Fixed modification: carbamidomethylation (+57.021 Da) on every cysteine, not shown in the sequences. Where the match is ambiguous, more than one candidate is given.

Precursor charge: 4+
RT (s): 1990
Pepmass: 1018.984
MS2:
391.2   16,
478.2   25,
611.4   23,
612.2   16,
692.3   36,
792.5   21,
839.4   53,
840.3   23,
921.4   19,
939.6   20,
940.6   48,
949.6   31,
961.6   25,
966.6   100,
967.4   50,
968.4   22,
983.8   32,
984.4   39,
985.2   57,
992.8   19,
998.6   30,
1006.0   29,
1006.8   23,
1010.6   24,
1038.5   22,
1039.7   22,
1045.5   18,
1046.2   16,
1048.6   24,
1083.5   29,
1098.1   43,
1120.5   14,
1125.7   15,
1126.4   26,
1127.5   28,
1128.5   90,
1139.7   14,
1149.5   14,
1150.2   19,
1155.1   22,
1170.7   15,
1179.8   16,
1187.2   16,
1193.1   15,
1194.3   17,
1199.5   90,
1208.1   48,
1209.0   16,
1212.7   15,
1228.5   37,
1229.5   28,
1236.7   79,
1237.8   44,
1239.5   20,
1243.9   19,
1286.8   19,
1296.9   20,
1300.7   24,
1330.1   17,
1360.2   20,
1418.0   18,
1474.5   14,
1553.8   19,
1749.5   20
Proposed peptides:
* VLDLGISQISGGSSTSVGGYVEPEKEEDNSAQFDVSDTR (prob. 99%)
Elemental formula: C171H270N46O69
Monoisotopic mass: 4071.9033 Da
Explained intensity: 40%
Bonds covered: 18 of 38
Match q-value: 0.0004
Observed mass: 4071.907 Da
Assigned peaks: y22²⁺ = 1236.7; y7 = 839.4; y8 = 967.4; y21²⁺ = 1208.1; y19²⁺ = 1098.1; y17²⁺ = 984.4; y6 = 692.3; y26³⁺ = 949.6; a10 = 998.6; b11 = 1083.5; y4 = 478.2; y18²⁺ = 1048.6; b6 = 611.4; y7 M+1 = 840.3; y9 = 1038.5; y33³⁺ = 1155.1; y8 M+1 = 968.4; y11 = 1239.5; b27²⁺ = 1360.2; b9 = 939.6; b31²⁺ = 1553.8; b28²⁺ = 1418.0; y3 = 391.2; y20²⁺ = 1179.8; y20-H2O²⁺ = 1170.7

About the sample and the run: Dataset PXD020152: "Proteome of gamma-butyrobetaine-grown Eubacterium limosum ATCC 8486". Origin (species): Eubacterium limosum. Proteome of Eubacterium limosum grown on gamma-butyrobetaine to identify enzymes for its demethylation. Four biological replicate cultures were analyzed; comparison to lactate-grown cells comes from earlier datasets. The sample: strain: ATCC 8486; genome: CP019962.1; material: cells; treatment: gamma-butyrobetaine as growth substrate; dose: 50 mM; medium: defined anaerobic low salt medium. Protease for the digest: trypsin. Acquisition instrument: Orbitrap Fusion. Fragment tolerance: 0.5 m/z.